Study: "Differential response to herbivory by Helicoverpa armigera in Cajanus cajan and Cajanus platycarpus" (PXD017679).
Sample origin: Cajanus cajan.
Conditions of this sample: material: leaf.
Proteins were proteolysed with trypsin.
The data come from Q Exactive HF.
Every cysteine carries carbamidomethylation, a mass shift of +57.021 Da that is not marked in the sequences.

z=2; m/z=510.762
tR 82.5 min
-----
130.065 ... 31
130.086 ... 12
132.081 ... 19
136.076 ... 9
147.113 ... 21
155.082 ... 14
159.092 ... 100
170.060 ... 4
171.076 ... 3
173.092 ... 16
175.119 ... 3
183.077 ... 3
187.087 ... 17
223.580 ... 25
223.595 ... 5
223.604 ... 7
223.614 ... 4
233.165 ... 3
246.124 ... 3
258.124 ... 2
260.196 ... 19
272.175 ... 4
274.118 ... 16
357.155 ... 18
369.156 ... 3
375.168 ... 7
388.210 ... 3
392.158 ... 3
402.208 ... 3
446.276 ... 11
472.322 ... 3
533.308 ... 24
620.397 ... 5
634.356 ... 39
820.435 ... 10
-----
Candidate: EAWTSWLK
Estimated confidence: 99%
Chemical formula: C49H69N11O13; Calculated mass: 1019.5076 Da; Explained intensity: 66%; Bonds covered: 6 of 7; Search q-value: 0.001; Neutral mass: 1019.509 Da; Stretches of unproven order: E1-A2
Assigned peaks:
| m/z | ion |
|---|---|
| 147.113 | y1+ +K |
| 260.196 | y2+ +L |
| 446.276 | y3+ +W |
| 533.308 | y4+ +S |
| 634.356 | y5+ +T |
| 820.435 | y6+ +W |
| 130.086 | y1-NH3+ |
| 402.208 | y6-NH3++ |
| 183.077 | b2-H2O+ |
| 369.156 | b3-H2O+ |
| 173.092 | a2+ |
| 246.124 | SW-CO internal |
| 258.124 | AW internal |
| 274.118 | SW internal |
| 357.155 | WTS-H2O internal |
| 375.168 | WTS internal |
| 159.092 | W immonium |